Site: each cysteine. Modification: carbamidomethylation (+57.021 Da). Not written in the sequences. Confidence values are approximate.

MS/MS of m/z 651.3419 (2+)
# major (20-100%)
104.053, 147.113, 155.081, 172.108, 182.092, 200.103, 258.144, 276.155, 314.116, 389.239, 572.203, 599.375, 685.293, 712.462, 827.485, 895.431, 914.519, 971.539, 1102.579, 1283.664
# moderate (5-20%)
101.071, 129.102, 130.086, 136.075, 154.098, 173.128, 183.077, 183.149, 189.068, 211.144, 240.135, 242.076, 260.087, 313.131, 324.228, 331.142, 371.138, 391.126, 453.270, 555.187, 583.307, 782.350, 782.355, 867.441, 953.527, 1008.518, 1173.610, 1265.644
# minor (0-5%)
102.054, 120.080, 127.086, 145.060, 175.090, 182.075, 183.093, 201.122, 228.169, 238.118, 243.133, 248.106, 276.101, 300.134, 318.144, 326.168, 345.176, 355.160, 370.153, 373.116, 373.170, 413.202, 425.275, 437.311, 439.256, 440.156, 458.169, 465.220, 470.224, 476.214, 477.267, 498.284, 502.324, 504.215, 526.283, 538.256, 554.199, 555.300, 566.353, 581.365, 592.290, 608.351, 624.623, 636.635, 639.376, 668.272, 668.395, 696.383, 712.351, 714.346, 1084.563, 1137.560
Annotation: y(5) = 599.375, y(9) = 971.539, y(10) = 1102.579, imm. M = 104.053, a(2) = 172.108, y(3) = 389.239, b(3)-NH3 = 314.116, b(2) = 200.103, y(6) = 712.462, b(9)-H2O = 895.431, y(2) = 276.155, b(7)-H2O = 685.293, y(2)-H2O = 258.144, b(2)-H2O = 182.092, y(7) = 827.485, y(8) = 914.519, y(1) = 147.113, int. LPI = 324.228, b(3) = 331.142, int. LP = 211.144, b(4)-NH3 = 371.138, int. PIIE = 453.270, y(1)-H2O = 129.102, b(10)-H2O = 1008.518, y(9)-H2O = 953.527, int. LP-CO = 183.149, int. MGSD = 391.126, b(2)-NH3 = 183.077, y(11) = 1173.610, b(8)-H2O = 782.350, y(1)-NH3 = 130.086, a(1) = 101.071, int. GSD = 260.087, b(3)-H2O = 313.131, int. GSD-H2O = 242.076, int. MG = 189.068, int. IE = 243.133, y(4) = 502.324, b(11)-H2O = 1137.560, int. DLPI = 439.256, int. GSDL = 373.170, y(5)-H2O = 581.365, int. LPII = 437.311, imm. E = 102.054, int. MGS = 276.101, int. SDLP = 413.202, int. DLP = 326.168, b(5)-NH3 = 458.169, b(4)-H2O = 370.153, y(9)-H2O^2 = 477.267, int. GS = 145.060, y(10)-H2O = 1084.563
Peptide call: QAMGSDLPIIEK
Match probability: 99%
Modified residues: none; Molecular formula: C56H96N14O19S; Mass error: -0.3 ppm; Share of listed intensity explained: 77%; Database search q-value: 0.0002; Measured neutral mass: 1300.669 Da; Order not shown by the fragments: none

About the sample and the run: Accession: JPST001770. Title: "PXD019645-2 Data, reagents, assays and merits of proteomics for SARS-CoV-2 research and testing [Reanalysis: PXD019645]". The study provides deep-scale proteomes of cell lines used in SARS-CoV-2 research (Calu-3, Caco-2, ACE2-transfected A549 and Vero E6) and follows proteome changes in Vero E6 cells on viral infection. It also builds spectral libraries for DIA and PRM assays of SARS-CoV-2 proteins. The sample was digested using trypsin. Run on Orbitrap Fusion Lumos.